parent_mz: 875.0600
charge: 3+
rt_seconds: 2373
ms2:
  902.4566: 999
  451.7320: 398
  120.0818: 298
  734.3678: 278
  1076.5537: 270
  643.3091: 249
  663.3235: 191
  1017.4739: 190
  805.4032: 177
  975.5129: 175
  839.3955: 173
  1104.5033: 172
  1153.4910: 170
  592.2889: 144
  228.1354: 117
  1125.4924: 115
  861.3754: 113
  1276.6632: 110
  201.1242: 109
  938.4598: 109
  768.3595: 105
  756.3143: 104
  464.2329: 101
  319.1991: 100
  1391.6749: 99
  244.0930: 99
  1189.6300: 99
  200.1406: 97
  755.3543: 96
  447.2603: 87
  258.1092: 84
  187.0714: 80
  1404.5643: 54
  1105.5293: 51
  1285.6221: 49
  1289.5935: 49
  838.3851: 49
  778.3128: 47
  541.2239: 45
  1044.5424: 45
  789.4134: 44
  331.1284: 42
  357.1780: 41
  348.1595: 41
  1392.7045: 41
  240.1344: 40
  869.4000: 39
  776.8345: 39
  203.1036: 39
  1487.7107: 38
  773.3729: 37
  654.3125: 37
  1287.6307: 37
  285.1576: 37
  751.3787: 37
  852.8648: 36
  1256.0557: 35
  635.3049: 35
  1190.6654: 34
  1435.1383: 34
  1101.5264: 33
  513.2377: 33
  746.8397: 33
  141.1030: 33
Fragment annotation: 464.2329: y_4; 592.2889: y_5 +Q; 663.3235: y_6 +A; 734.3678: y_7 +A; 805.4032: y_8 +A; 902.4566: y_9 +P; 451.7320: y_9++; 1017.4739: y_10 +D; 1104.5033: y_11 +S; 1289.5935: y_14 +GGA; 838.3851: y_17++ +KEE; 1153.4910: y_24++; 861.3754: b_18++; 852.8648: b_18-NH3++; 869.4000: precursor-NH3+++; 187.0714: int EG; 240.1344: int PAA; 244.0930: int EN; 331.1284: int GGSE; 120.0818: imm. F
Assignment: LGFGGGSEENKEEGGASDPAAAQGMTR (confidence 0.90)
Modifications: none; Formula: C106H167N33O43S; Theoretical neutral mass: 2622.1616 Da; Explained intensity: 52%; Bonds covered: 11 of 26; From protein: Complexin-4 (CPLX4, Q7Z7G2); Location: 16-42; Taxon: Homo sapiens; Order not shown by the fragments: L1-F3, G4-N10, K11-E13, G14-A16, G24-R27

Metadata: The sample derives from Homo sapiens. Fragment ions were generated by HCD.